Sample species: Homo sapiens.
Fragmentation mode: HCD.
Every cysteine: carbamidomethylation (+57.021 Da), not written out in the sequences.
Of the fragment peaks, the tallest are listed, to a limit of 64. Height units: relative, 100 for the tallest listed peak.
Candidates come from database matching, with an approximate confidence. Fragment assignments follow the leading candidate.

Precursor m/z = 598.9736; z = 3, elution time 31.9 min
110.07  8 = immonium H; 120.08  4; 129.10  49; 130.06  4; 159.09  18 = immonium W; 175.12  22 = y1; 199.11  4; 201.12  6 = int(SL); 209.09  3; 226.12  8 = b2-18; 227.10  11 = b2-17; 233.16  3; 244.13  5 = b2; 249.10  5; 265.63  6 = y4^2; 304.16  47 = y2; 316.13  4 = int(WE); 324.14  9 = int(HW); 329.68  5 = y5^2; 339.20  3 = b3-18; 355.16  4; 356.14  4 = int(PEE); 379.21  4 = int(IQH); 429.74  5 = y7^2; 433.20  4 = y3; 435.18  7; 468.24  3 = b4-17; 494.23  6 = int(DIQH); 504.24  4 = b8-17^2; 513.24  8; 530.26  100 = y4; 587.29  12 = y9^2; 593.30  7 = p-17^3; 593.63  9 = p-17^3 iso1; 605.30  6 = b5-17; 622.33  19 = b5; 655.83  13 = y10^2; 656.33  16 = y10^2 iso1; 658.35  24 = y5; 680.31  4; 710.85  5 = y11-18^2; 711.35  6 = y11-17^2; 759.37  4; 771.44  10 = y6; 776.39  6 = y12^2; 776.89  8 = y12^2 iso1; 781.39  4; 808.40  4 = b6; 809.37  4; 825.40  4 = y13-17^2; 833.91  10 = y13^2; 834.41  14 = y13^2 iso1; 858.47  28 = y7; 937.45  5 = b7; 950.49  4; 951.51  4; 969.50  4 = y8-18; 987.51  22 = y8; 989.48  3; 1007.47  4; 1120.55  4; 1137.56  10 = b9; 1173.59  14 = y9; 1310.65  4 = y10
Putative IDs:
1. KDIQHWESLKPEER - 99%
Chemical formula: C79H123N23O25
Theoretical neutral mass: 1793.9060 Da
Bonds covered: 12 of 13
Protein: Ribonucleoside-diphosphate reductase subunit M2 (RRM2, P31350)
Residues: 111-124
Protein's organism: Homo sapiens
Precursor neutral mass: 1793.899 Da
Residues the ladder does not order: I3-Q4